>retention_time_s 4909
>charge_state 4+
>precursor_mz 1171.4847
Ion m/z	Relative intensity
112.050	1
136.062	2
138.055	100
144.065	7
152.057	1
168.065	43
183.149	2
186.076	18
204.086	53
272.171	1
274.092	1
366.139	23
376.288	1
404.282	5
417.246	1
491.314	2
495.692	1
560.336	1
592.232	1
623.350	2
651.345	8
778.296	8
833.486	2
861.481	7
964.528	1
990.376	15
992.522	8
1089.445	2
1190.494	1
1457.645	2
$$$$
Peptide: no peptide assigned
Neutral mass: 4681.910 Da

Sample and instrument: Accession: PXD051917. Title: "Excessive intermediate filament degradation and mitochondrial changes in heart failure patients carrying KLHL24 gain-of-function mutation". The sample under study is from Homo sapiens. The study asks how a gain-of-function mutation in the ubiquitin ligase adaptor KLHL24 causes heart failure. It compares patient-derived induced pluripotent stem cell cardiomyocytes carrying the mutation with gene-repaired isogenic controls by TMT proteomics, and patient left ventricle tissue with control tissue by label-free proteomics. Digested with trypsin. Acquisition details: instrument Orbitrap Exploris 480, fragmentation HCD.